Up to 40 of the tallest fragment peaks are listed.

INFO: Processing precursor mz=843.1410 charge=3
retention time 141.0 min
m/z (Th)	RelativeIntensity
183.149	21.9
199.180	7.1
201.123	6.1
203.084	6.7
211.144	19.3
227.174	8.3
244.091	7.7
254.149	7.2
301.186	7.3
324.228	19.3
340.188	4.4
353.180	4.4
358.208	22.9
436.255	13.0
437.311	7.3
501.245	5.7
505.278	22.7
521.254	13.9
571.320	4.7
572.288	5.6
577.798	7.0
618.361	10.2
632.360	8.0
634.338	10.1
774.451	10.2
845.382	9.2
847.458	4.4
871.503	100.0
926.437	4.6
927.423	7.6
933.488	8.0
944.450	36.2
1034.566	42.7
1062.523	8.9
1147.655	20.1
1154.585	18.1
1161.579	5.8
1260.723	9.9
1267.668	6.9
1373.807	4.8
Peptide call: MALNAASEGVPIILLYPGVIFGPGK, probability 99%
Elemental formula: C119H191N27O31S
Share of listed intensity explained: 84%
Cleavages seen: 15 of 24
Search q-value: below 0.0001
Precursor neutral mass: 2526.401 Da
Stretches of unproven order: M1-A2, L3-A5, S7-G9, P11-I12, G18-V19, P23-K25
Peak annotations: 183.149 internal-PI-CO | 199.180 internal-II-CO | 203.084 b(2) | 211.144 internal-PI | 227.174 internal-II | 254.149 internal-GVP | 301.186 y(3) | 324.228 internal-PII | 358.208 y(4) | 436.255 y(9)²⁺ | 437.311 internal-PIIL | 501.245 b(5) | 505.278 y(5) | 571.320 internal-PGVIFG | 572.288 b(6) | 618.361 y(6) | 774.451 y(8) | 845.382 b(9) | 871.503 y(9) | 926.437 b(10)-H2O | 927.423 b(10)-NH3 | 944.450 b(10) | 1034.566 y(10) | 1147.655 y(11) | 1154.585 b(12) | 1260.723 y(12) | 1267.668 b(13) | 1373.807 y(13)

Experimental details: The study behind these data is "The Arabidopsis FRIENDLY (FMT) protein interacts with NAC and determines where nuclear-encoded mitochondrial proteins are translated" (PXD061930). Source species: Arabidopsis thaliana. Sample conditions: material: seedlings; time: 8 days growth, 6 h biotin labelling; medium: liquid medium; extract: streptavidin-purified biotinylated proteins, on-bead trypsin digest. Enzymatic digestion was performed using trypsin. The data come from Q Exactive Plus.